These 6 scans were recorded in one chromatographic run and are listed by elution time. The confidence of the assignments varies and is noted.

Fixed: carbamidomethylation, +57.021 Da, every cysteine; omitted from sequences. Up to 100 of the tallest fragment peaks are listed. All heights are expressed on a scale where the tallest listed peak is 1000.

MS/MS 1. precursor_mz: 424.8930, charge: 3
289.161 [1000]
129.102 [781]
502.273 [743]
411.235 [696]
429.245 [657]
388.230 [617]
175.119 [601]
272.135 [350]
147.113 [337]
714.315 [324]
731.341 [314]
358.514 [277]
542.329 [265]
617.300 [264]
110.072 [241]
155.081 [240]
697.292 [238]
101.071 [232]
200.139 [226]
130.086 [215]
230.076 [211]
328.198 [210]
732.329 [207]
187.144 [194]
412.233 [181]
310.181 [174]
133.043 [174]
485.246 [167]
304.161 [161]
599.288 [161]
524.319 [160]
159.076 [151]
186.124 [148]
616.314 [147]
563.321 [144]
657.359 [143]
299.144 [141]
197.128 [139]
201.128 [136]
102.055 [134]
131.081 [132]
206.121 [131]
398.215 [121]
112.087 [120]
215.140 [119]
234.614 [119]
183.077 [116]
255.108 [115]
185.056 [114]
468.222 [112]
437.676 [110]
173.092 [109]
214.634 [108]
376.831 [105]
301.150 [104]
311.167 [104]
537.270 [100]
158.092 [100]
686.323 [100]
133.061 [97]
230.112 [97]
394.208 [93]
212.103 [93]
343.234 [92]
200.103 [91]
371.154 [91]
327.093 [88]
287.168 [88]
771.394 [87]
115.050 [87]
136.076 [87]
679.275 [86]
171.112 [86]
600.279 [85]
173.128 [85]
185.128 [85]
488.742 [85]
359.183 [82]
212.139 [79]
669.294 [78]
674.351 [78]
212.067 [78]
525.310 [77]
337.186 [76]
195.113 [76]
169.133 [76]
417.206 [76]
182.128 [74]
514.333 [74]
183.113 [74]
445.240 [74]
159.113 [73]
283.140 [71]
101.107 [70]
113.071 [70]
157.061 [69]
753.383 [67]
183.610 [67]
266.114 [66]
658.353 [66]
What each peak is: 101.071 imm(Q), 101.107 a1, 112.087 imm(R-NH3), 158.092 y1-NH3, 175.119 y1, 182.128 b2-H2O, 183.113 b2-NH3, 187.144 int(TL-CO), 197.128 int(TL-H2O), 200.103 int(AQ), 200.139 b2, 206.121 b4-H2O²⁺, 212.103 int(QT-H2O), 215.140 int(TL), 230.076 int(N(deam)N), 230.112 int(QT), 272.135 y2-NH3, 283.140 int(AQT-H2O), 289.161 y2, 301.150 int(AQT), 311.167 b3-NH3, 328.198 b3, 358.514 y9³⁺, 388.230 y3, 411.235 b4-H2O, 429.245 b4, 485.246 y4-NH3, 502.273 y4, 514.333 a5, 524.319 b5-H2O, 537.270 y9²⁺, 542.329 b5, 599.288 y5-NH3, 616.314 y5, 657.359 b6, 714.315 y6-NH3, 731.341 y6, 753.383 b7-H2O, 771.394 b7
Possible identities:
- KAQTLN(deam)NNVNR (confidence 70%)
- KAQTLNN(deam)NVNR (confidence 30%)
The doubt is over which residue is modified.
Source protein: Laminin subunit alpha-3 (LAMA3, Q16787)

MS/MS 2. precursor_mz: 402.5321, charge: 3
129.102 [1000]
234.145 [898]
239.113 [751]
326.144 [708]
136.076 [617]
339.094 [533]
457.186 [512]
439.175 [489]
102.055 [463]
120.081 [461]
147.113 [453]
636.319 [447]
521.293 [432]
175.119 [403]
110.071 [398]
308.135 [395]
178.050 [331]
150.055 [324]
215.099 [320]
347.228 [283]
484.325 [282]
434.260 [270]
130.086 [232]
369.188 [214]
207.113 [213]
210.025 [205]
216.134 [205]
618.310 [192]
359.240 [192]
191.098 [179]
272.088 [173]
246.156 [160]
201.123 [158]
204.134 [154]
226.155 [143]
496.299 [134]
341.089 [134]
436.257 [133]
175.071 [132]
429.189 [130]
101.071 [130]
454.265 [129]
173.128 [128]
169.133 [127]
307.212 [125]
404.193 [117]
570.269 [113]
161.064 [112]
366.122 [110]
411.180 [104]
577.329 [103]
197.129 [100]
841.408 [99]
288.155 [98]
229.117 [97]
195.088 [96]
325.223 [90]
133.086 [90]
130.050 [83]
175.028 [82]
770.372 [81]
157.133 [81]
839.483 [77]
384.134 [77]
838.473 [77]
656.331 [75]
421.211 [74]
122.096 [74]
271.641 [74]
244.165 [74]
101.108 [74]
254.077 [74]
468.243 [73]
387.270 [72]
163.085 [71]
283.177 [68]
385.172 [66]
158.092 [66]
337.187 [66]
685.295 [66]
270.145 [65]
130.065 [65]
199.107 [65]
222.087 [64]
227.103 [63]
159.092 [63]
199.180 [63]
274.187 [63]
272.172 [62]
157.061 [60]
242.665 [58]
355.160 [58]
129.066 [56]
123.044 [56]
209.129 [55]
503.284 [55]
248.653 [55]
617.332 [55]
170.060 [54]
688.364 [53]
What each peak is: 101.108 imm(K), 110.071 imm(H), 129.102 y1-H2O, 130.086 y1-NH3, 147.113 y1, 216.134 y2-H2O, 234.145 y2, 239.113 b2, 270.145 int(SSL-H2O), 288.155 int(SSL), 308.135 b3-H2O, 326.144 b3, 347.228 y3, 429.189 a4, 434.260 y4, 439.175 b4-H2O, 457.186 b4, 503.284 y5-H2O, 521.293 y5, 570.269 b5, 618.310 y6-H2O, 636.319 y6, 685.295 b6
Possible identities:
- THSMIDSSLSK (confidence 99%)
Modified residues: none | Source protein: Amphiregulin (AREG, P15514) | Residues the ladder does not order: T1-H2

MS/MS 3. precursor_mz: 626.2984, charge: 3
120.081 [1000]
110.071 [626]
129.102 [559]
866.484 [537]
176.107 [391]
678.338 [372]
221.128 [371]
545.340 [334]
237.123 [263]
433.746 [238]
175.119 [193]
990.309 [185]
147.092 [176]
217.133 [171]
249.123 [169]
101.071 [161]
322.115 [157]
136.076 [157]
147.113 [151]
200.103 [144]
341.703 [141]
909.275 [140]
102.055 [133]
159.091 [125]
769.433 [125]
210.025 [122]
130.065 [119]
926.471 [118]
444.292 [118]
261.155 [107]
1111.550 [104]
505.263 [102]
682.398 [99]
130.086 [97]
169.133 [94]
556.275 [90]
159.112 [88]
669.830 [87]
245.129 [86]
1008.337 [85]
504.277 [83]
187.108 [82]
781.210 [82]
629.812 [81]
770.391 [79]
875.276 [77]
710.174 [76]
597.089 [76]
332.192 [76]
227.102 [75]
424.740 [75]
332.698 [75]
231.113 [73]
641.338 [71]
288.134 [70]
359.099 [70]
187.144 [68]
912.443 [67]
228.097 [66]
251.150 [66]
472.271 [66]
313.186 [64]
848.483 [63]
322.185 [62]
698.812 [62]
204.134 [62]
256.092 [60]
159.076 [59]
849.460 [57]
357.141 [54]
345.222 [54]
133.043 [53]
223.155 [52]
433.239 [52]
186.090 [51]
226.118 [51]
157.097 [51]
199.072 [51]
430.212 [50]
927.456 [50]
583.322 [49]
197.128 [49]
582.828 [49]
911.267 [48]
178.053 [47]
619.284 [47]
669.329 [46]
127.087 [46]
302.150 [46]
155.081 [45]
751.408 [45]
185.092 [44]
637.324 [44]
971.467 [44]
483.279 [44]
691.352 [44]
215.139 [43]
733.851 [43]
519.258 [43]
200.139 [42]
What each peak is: 101.071 imm(Q), 102.055 imm(E), 110.071 imm(H), 120.081 imm(F), 129.102 y1-H2O, 130.086 y1-NH3, 147.113 y1, 221.128 a2, 231.113 b2-H2O, 249.123 b2, 261.155 y2, 288.134 b3-H2O, 302.150 int(PFG), 332.192 y3, 433.239 y4, 504.277 y5, 519.258 y10-NH3²⁺, 556.275 y11²⁺, 629.812 y12²⁺, 641.338 y6, 669.329 y13-H2O²⁺, 669.830 y13-NH3²⁺, 678.338 y13²⁺, 733.851 y14-H2O²⁺, 926.471 y9, 1111.550 y11
Possible identities:
- FTGSQ(deam)PFGQGVEHATANK (confidence 98%)
Modified residues: deamidation on Q5 | Source protein: Thrombospondin-1 (THBS1, P07996) | Residues the ladder does not order: F1-T2, G3-Q5, G8-Q9, G10-E12

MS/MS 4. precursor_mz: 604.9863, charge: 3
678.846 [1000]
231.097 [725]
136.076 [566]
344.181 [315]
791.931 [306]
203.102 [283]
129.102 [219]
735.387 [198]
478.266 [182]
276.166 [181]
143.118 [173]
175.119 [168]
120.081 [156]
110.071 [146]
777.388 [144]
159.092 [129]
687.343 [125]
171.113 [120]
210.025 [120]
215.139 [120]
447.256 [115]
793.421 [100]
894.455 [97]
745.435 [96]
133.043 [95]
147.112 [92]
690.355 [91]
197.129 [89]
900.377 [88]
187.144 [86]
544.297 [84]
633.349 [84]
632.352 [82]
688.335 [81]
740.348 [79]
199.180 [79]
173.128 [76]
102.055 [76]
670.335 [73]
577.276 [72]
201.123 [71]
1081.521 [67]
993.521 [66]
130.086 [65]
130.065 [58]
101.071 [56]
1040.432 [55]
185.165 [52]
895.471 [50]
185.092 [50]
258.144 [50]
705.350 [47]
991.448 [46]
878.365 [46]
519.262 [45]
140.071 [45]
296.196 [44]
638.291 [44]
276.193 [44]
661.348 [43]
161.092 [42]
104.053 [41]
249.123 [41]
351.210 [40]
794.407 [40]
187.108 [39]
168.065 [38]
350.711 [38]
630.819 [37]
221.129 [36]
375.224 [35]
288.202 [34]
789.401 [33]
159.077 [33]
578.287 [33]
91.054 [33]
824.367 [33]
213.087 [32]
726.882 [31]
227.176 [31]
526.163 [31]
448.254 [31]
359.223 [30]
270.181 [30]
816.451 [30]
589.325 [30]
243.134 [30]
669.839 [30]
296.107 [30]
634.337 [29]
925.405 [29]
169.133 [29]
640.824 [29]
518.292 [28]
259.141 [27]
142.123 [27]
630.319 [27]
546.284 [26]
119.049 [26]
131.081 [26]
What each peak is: 102.055 imm(E), 175.119 y1, 203.102 a2, 213.087 b2-H2O, 231.097 b2, 259.141 y2-NH3, 276.166 y2, 344.181 b3, 518.292 y4, 544.297 y9²⁺, 589.325 y5, 630.319 y11²⁺, 630.819 y11²⁺ M+1, 669.839 y12-H2O²⁺, 670.335 y12-NH3²⁺, 678.846 y12²⁺, 735.387 y13²⁺, 791.931 y14²⁺, 816.451 y7
Possible identities:
- TELLPGDRDNLAIQ(deam)TR (confidence 98%)
Modified residues: deamidation on Q14 | Source protein: Insulin-like growth factor-binding protein 7 (IGFBP7, Q16270) | Residues the ladder does not order: T1-E2, G6-D7, R8-D9, N10-L11, I13-Q14

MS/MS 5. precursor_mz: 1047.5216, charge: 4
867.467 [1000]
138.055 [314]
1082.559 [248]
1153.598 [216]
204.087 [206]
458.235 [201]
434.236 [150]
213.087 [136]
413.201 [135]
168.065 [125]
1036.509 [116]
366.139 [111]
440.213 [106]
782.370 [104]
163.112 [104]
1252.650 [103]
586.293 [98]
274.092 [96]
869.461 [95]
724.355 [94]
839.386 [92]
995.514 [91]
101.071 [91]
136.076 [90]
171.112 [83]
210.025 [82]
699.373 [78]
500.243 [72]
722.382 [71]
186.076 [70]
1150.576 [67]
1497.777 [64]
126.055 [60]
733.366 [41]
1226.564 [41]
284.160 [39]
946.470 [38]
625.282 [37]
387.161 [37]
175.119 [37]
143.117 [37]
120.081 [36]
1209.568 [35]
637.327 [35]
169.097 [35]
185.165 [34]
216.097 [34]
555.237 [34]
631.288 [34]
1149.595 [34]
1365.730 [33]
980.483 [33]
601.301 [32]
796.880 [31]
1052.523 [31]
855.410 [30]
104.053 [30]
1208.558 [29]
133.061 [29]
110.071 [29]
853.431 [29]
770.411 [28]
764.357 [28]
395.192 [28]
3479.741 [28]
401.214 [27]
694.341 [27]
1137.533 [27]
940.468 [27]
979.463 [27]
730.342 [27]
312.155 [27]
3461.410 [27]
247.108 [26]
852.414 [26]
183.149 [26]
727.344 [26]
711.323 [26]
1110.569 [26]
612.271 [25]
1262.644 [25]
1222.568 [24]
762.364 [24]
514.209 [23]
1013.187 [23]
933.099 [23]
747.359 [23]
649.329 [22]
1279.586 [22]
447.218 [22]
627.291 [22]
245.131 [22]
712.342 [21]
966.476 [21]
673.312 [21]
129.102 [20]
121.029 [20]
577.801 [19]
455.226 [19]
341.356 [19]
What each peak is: 101.071 imm(Q), 104.053 imm(M), 136.076 imm(Y), 143.117 int(VA-CO), 169.097 int(PA), 171.112 int(VA), 175.119 y1, 213.087 int(DP), 216.097 int(SQ), 245.131 int(IM), 247.108 b2-H2O, 312.155 int(PDV), 401.214 y3, 413.201 int(PLSD), 434.236 y8²⁺, 440.213 int(PDVQ), 447.218 b4-H2O, 458.235 y4, 586.293 y5, 625.282 int(PLSDPD), 699.373 y6, 711.323 b6-H2O, 770.411 y7, 782.370 b7-H2O, 839.386 b8-H2O, 867.467 y8, 995.514 y9, 1082.559 y10, 1110.569 y21-H2O²⁺, 1153.598 y11, 1208.558 b12-H2O, 1209.568 b12-H2O M+1, 1226.564 b12, 1252.650 y12, 1365.730 y13
Possible identities:
- YTLSYTAGPQGSPLSDPDVQITGNN(deam)IMLVASQPALQGPER (confidence 30%)
- YTLSYTAGPQGSPLSDPDVQITGN(deam)NIMLVASQPALQGPER (confidence 25%)
- YTLSYTAGPQGSPLSDPDVQ(deam)ITGNNIMLVASQPALQGPER (confidence 20%)
- YTLSYTAGPQGSPLSDPDVQITGNNIMLVASQPALQGPER isolated at M+1 (confidence 10%)
Source protein: Basement membrane-specific heparan sulfate proteoglycan core protein (HSPG2, P98160)

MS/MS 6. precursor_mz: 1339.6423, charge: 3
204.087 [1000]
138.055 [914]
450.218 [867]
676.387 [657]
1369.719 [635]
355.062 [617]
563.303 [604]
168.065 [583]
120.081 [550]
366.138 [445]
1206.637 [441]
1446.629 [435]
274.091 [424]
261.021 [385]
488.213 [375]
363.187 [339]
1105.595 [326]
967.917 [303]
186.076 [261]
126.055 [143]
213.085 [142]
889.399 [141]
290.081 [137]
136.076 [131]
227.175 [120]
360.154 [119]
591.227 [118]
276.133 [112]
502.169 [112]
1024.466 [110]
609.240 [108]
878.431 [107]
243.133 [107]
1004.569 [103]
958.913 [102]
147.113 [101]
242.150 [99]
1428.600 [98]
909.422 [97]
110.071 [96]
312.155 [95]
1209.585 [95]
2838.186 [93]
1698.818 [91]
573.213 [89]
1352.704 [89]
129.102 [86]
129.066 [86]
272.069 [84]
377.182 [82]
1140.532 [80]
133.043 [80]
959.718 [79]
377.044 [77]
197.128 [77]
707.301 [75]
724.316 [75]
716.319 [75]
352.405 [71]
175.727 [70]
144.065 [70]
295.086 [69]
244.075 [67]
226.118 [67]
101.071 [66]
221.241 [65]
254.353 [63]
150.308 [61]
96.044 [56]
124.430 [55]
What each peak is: 101.071 imm(Q), 110.071 imm(H), 120.081 imm(F), 129.102 y1-H2O, 133.043 imm(C(cam)), 136.076 imm(Y), 147.113 y1, 213.085 int(DP), 227.175 int(LI), 242.150 int(QI), 243.133 int(LE), 272.069 b2-H2O, 276.133 int(FQ), 290.081 b2, 360.154 int(PDF), 363.187 y3, 450.218 y4, 488.213 int(PDFQ), 563.303 y5, 591.227 b5-H2O, 676.387 y6, 958.913 b17-NH3²⁺, 1004.569 y9, 1352.704 y12-NH3, 1369.719 y12, 1446.629 b13
Possible identities:
- ECFTAANLIHSSDPDFQILEDGSVYTTNTILLSSEK isolated at M+1 (confidence 75%)
- ECFTAANLIHSSDPDFQ(deam)ILEDGSVYTTNTILLSSEK (confidence 15%)
The extra dalton could be deamidation or an isotope peak.
Source protein: Desmocollin-2 (DSC2, Q02487)

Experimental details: Sample source (organism): Homo sapiens. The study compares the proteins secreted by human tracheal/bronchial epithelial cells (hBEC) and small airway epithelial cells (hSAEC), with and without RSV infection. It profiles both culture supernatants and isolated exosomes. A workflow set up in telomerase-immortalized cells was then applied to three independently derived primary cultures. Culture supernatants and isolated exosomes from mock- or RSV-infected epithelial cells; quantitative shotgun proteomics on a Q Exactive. Protein cleavage by trypsin. Fragmented by HCD.